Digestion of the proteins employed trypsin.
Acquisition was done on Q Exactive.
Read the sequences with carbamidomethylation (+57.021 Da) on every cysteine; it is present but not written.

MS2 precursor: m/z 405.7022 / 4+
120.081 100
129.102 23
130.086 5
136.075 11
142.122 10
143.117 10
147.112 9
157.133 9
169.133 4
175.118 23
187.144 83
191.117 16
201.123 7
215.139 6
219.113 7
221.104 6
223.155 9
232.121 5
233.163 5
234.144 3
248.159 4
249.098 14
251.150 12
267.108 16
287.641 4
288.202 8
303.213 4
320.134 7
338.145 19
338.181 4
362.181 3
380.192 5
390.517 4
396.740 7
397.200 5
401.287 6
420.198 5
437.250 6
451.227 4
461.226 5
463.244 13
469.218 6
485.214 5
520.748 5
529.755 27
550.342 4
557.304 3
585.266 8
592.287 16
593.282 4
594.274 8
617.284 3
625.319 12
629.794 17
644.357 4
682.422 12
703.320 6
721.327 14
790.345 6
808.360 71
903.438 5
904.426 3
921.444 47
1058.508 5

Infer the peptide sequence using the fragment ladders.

The precursor is at m/z 405.7022, its charge is 4+, and its neutral mass is 1618.780 Da.

Here is the y series, read from the C-terminus and starting from water plus a proton (19.018):
y1 175.118: +156.100 = R
y2 303.213: +128.095 = K
y3 463.244: +160.031 = C(+57.02)
y4 592.287: +129.043 = E
y5 721.327: +129.040 = E
y6 808.360: +87.033 = S
y7 921.444: +113.084 = L/I
y8 1058.508: +137.064 = H
Gap between the last y ion and the whole peptide (MH+): 561.28 = unidentified residues

Result: <gap 561.28>HLSEECKR, incomplete where a mass is shown. L = Leu or Ile.

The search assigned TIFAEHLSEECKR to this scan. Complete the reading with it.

561.28 = TIFAE (calculated 561.280)
The whole peptide comes to 1618.777 Da, against 1618.780 measured.

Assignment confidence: confident
Assigned peaks:
Imm-F 120.081
a2 187.144
y6 808.360
y7 921.444
y8^2 529.755
y1 175.118
internal AEH 338.145
y10^2 629.794
internal FA-CO 191.117
internal EH 267.108
y4 592.287
y5 721.327
internal EH-H2O 249.098
y3 463.244
internal HL 251.150
internal HL-CO 223.155
y9-H2O^2 585.266
y9^2 594.274
internal LS 201.123
internal FA 219.113
internal AEH-H2O 320.134
y6-H2O 790.345
y11^3 469.218
b2 215.139
y8 1058.508
y10^3 420.198
internal FAEH 485.214
internal EHL 380.192
y7-H2O 903.438
y7^2 461.226
y8-H2O^2 520.748
y2 303.213
y4-H2O^2 287.641
internal AEHL 451.227
internal HLS 338.181
internal EHL-H2O 362.181
y7-NH3 904.426